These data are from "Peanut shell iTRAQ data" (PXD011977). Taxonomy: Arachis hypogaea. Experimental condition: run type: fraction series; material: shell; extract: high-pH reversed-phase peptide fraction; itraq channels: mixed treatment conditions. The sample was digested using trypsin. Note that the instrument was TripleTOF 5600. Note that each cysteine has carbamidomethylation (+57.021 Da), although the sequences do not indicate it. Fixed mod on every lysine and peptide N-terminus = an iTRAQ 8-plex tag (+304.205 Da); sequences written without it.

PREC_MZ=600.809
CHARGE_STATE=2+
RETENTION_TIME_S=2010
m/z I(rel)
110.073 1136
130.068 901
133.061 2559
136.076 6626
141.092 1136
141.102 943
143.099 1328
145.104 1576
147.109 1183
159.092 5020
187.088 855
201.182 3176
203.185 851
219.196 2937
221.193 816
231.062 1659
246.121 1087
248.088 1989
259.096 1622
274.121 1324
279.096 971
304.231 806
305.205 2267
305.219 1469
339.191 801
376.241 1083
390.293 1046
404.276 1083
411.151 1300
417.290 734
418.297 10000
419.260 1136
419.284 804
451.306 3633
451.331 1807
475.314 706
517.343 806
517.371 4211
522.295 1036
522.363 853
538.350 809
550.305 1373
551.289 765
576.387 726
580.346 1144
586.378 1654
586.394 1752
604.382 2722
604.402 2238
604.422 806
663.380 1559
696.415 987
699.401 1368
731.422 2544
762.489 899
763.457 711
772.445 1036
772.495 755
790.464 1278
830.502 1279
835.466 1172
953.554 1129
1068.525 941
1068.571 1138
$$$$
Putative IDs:
- IVSWYDN (prob. 0.70)
- LVSWYDN (prob. 0.30)
The sequence fits with Ile and with Leu.
Neutral mass: 1199.603 Da
Ion assignments, taking the likeliest candidate: 133.061 y1+, 248.088 y2+, 411.151 y3+, 418.297 b1+, 517.371 b2+, 604.402 b3+, 953.554 b5+, 1068.571 b6+, 231.062 y2-NH3+, 586.394 b3-H2O+, 136.076 immonium Y, 159.092 immonium W